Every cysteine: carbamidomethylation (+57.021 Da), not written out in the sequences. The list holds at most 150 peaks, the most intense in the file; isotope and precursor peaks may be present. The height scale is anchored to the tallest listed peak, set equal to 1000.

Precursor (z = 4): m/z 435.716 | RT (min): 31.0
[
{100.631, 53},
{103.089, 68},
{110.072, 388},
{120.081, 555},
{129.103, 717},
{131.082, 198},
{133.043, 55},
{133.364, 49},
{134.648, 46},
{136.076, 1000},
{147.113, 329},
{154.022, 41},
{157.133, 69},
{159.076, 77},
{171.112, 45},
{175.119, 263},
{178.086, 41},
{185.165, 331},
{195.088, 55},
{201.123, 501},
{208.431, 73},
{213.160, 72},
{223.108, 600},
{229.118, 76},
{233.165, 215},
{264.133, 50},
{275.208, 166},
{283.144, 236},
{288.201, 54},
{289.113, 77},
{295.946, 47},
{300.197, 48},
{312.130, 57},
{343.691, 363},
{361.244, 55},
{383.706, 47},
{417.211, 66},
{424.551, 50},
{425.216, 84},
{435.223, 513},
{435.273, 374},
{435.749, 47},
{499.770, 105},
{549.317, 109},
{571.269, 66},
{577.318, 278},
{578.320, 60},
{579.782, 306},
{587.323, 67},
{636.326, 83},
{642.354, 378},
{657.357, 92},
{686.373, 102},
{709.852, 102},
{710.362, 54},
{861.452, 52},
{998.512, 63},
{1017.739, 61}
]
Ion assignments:
- y1 +K, 147.113
- y2 +K, 275.208
- y7, 861.452
- y8 +H, 998.512
- y8^2, 499.770
- y9^2 +C, 579.782
- y10^2 +I, 636.326
- y10^3, 424.551
- y11^2 +F, 709.852
- b2 +AS, 159.076
- y1-H2O, 129.103
- y9-NH3^2, 571.269
- a2, 131.082
- imm. H, 110.072
- imm. F, 120.081
- imm. C(cam), 133.043
- imm. Y, 136.076
Match: ASYFICHDQETIKK (0.99)
Chemical formula: C77H118N20O24S
Intensity explained: 42%
Bond coverage: 8 of 13
Observed mass: 1738.835 Da

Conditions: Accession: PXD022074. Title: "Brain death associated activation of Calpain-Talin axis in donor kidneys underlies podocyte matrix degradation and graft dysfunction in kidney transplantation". The biological material was derived from Homo sapiens. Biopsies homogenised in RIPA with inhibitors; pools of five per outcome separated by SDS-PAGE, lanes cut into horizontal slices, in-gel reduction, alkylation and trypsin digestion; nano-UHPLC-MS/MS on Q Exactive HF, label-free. The protease used was trypsin. Mass spectrometer: Q Exactive HF.